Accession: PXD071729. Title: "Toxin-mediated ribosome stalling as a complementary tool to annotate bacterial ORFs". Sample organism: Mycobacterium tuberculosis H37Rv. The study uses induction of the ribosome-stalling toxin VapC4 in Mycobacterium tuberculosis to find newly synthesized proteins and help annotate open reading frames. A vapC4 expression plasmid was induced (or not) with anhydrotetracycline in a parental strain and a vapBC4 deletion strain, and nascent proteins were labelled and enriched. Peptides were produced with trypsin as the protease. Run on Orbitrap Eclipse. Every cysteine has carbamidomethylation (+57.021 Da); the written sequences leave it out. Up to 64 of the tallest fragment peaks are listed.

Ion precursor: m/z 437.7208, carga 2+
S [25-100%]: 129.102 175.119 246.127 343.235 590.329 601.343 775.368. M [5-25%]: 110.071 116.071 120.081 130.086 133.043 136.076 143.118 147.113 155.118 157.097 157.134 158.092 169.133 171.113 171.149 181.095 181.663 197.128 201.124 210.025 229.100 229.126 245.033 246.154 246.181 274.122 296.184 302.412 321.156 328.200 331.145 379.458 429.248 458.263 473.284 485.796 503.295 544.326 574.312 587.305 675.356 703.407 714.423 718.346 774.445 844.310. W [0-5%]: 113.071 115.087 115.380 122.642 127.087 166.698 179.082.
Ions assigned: 147.113 = y1+; 246.181 = y2+; 343.235 = y3+; 458.263 = y4+; 587.305 = y5+; 718.346 = y6+; 775.368 = y7+; 157.097 = b2+; 130.086 = y1-NH3+; 129.102 = a2+
Leading candidate: VGMEDPVK
Chance of being right: 99%
PTMs: none | Monoisotopic mass: 873.4266 Da | Intensity explained: 34% | Bonds covered: 7 of 7 | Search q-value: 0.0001 | Source protein: ESX-1 secretion system protein EccCa1 (eccCa1, P9WNB3) | Location: 688-695 | Neutral mass: 873.427 Da | Residues whose order the peaks leave open: none
Further peaks fit a co-eluting peptide: VALSSAAVR, charge 2, m/z 437.26; its peaks: 171.113 = b2+; 175.119 = y1+; 503.295 = y5+; 590.329 = y6+; 703.407 = y7+; 774.445 = y8+